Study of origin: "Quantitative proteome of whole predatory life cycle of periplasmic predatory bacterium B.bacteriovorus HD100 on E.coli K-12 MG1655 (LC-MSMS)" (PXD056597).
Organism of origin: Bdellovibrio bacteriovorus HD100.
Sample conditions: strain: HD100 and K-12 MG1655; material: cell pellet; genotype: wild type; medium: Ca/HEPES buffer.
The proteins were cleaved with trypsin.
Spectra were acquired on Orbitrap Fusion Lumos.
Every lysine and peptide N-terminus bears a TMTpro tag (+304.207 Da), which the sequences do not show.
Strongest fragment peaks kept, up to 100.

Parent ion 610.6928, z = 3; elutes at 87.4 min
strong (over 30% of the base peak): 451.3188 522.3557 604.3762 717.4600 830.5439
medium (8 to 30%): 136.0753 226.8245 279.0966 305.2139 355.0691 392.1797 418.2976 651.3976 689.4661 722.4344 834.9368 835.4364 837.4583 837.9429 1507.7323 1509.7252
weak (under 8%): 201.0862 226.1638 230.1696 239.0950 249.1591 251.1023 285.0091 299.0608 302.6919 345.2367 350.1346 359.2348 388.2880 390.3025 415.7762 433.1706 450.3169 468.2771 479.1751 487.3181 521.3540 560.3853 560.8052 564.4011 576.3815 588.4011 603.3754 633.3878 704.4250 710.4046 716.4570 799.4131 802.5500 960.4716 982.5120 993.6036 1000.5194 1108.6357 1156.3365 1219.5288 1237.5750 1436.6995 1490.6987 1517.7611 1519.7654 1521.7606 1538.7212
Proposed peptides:
1) IWIIYDAEAK | secure
Mods: only the fixed ones; Calculated mass: 1829.0584 Da; Precursor error: -1.0 ppm; Explained intensity: 74%; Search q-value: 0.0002; Protein match: PilZ domain-containing protein (Bd0378, Q6MQT2); Precursor neutral mass: 1829.057 Da
Assignments:
136.0753: Imm-Y
201.0862: int. AE
226.1638: y(1)++
251.1023: int. YD-CO
279.0966: int. YD
305.2139: intact tag
350.1346: int. YDA
390.3025: a(1)+
392.1797: int. IYD
418.2976: b(1)+
451.3188: y(1)+
479.1751: int. YDAE
522.3557: y(2)+
576.3815: a(2)+
604.3762: b(2)+
633.3878: y(3)-H2O+
651.3976: y(3)+
689.4661: a(3)+
704.4250: y(4)-H2O+
717.4600: b(3)+
722.4344: y(4)+
802.5500: a(4)+
830.5439: b(4)+
837.4583: y(5)+
982.5120: y(6)-H2O+
993.6036: b(5)+
1000.5194: y(6)+
1108.6357: b(6)+